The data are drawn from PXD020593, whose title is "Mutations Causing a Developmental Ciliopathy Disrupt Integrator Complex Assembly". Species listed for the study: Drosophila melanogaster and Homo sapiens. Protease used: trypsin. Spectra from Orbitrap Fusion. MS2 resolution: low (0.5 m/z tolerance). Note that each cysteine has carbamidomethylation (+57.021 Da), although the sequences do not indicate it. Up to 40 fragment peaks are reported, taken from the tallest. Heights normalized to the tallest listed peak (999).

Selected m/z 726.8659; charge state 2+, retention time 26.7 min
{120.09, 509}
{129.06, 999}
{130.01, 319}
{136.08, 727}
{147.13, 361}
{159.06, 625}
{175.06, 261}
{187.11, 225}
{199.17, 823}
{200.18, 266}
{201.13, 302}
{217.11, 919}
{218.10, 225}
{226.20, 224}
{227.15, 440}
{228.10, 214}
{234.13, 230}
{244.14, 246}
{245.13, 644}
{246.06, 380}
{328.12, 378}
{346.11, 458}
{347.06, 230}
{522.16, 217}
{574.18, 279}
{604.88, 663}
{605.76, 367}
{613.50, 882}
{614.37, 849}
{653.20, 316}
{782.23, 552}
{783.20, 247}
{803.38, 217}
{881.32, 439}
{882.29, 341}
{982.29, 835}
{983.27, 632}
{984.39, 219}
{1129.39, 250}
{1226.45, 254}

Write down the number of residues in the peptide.
Residue count: 12.

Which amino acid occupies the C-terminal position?
The residue is lysine (K).

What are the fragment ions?
immonium F 120.09; y1-H2O 129.06; y1 147.13; a2 199.17; b2 227.15; y2 234.13; y4 522.16; y5 653.20; y6 782.23; y6 M+1 783.20; y7 881.32; y8 982.29; y8 M+1 983.27; y9 1129.39; y10 1226.45

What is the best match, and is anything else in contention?
1. LLPFTVEMCQSK (high, 99%)